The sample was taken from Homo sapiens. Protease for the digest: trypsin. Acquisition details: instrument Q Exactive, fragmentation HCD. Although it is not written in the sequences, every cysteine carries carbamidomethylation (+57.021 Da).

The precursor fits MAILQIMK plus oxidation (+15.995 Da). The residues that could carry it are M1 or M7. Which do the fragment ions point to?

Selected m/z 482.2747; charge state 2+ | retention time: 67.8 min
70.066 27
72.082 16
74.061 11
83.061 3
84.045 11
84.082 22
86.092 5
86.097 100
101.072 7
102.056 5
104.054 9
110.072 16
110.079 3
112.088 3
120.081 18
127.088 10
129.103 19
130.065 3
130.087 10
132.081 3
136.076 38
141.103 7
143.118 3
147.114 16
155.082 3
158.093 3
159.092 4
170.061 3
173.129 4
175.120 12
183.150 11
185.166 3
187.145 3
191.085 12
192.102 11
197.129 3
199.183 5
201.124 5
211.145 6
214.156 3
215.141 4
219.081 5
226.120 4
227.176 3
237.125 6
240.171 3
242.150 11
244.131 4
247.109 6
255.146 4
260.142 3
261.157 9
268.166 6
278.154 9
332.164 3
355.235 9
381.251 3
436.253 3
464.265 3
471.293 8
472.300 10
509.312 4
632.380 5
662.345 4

Site: M1. Peptide: M(+15.99)AILQIMK. It is M1, and not M7, that fits b2 at 219.081, y2 at 278.154 and y5 at 632.380.

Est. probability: 95%
Peak identities:
84.045: immonium Q-NH3
84.082: immonium K-NH3
86.097: immonium L/I
101.072: immonium Q
104.054: immonium M
129.103: y1-H2O
130.087: y1-NH3
147.114: y1
155.082: b2-CH4SO
191.085: a2
219.081: b2
260.142: y2-H2O
268.166: b3-CH4SO
278.154: y2
332.164: b3
355.235: ILQ internal
381.251: b4-CH4SO
509.312: b5-CH4SO
632.380: y5